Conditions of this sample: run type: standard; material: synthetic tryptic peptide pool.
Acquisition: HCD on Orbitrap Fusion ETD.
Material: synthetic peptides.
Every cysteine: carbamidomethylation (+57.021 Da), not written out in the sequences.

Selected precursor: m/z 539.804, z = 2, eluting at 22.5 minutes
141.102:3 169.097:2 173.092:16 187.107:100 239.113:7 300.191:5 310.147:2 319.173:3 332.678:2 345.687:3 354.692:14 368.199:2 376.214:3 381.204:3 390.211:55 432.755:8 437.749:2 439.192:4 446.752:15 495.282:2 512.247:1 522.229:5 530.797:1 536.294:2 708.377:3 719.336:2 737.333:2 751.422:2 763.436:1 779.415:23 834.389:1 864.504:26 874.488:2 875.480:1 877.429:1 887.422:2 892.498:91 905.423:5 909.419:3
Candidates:
1) ERLHTAALPA (confidence 99%)
Intensity explained: 89%
Backbone bonds with an ion: 6 of 9
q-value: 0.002
Specificity: one end was not made by the enzyme
Residues whose order the peaks leave open: E1-H4
Identified fragments:
y2 187.11
y3 300.19
b4 536.29
b5++ 319.17
b6 708.38
b6++ 354.69
b7 779.42
b7++ 390.21
b8 892.50
b8++ 446.75
b9++ 495.28
y2-H2O 169.10
b6-H2O++ 345.69
b7-H2O++ 381.20
b8-H2O 874.49
b8-H2O++ 437.75
a7 751.42
a8 864.50
parent-H2O++ 530.80
int. TA 173.09
int. HT 239.11